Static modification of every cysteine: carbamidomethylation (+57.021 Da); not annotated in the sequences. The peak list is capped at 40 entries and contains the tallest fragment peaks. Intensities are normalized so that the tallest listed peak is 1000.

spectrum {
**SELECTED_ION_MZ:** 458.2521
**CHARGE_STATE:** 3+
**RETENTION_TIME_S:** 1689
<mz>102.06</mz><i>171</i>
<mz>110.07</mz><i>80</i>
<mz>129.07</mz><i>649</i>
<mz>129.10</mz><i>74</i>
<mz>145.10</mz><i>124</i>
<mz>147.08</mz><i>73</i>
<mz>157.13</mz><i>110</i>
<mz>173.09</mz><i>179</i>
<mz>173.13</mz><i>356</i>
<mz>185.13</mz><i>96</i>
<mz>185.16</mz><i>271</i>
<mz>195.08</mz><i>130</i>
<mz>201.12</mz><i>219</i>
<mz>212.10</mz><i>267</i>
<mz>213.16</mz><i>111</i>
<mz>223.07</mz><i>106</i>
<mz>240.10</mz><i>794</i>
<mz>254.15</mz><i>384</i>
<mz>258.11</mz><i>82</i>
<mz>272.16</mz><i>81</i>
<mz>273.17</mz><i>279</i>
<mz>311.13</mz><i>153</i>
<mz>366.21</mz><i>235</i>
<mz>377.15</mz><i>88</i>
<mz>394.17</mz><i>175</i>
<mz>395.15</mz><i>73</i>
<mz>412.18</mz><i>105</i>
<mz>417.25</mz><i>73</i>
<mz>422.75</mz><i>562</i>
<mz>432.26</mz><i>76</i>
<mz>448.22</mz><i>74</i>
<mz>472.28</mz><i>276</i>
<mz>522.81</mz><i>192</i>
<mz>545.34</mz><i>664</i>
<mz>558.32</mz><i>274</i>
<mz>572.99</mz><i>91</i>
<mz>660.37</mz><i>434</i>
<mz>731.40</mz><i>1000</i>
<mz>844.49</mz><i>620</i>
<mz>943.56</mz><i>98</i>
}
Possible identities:
1) EQATVIADIREK (confident, 99%)
Modified residues: none | Molecular formula: C58H101N17O21 | Precursor error: -1.0 ppm | Share of listed intensity explained: 81% | Bonds covered: 8 of 11 | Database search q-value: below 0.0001 | Taxon: Cupriavidus necator | Neutral mass: 1371.734 Da
Annotation: 432.26 y3, 545.34 y4, 273.17 y4²⁺, 660.37 y5, 731.40 y6, 366.21 y6²⁺, 844.49 y7, 422.75 y7²⁺, 943.56 y8, 472.28 y8²⁺, 522.81 y9²⁺, 558.32 y10²⁺, 258.11 b2, 129.10 y1-H2O, 240.10 b2-H2O, 311.13 b3-H2O, 412.18 b4-H2O, 102.06 a1, 145.10 int(AT-CO), 157.13 int(IA-CO), 173.09 int(AT), 173.13 int(TV-CO), 185.13 int(IA), 185.16 int(VI-CO), 201.12 int(TV), 213.16 int(VI), 254.15 int(ATV-H2O), 272.16 int(ATV)

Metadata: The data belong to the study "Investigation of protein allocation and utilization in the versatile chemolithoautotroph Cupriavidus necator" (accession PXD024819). The sample material stems from Cupriavidus necator H16. The sample: strain: H16 (DSM 428); genome: GCA_000009285.2; material: whole cells; setting: chemostat steady state; medium: minimal medium, ammonium limitation (fructose carbon source); dilution rate: 0.20 per hour. The protease used was trypsin. The instrument in this experiment was Q Exactive HF; ions were fragmented by HCD.